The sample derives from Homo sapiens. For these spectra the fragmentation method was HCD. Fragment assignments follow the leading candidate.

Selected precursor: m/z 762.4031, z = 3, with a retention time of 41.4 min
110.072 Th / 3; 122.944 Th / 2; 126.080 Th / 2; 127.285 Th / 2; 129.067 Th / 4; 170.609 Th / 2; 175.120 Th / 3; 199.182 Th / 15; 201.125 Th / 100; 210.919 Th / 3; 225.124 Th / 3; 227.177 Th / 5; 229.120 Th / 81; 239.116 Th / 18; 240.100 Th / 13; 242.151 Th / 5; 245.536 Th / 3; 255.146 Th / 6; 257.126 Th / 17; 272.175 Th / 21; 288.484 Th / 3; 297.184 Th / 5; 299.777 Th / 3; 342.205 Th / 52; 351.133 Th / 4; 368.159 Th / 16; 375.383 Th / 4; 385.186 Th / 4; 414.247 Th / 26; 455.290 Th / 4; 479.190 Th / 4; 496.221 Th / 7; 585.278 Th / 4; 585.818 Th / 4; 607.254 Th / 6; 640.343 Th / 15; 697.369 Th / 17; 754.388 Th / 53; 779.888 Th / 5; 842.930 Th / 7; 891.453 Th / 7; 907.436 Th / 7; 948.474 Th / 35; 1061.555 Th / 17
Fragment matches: 110.072 Imm-H, 175.120 y1, 255.146 y2-17, 272.175 y2, 342.205 internal DIL, 414.247 y4, 455.290 internal DILL, 640.343 y6, 697.369 y7, 754.388 y8, 842.930 y16-18^2, 891.453 y9, 948.474 y10, 1061.555 y11
First choice: KDILLQQQ(deam)QQLGHGGPEAAPR
Confidence: doubtful
Runners-up: KDILLQQQQ(deam)QLGHGGPEAAPR, doubtful; KDILLQ(deam)QQQQLGHGGPEAAPR, doubtful; KDILLQQ(deam)QQQLGHGGPEAAPR, doubtful
The fragments leave the site open.
Precursor neutral mass: 2284.187 Da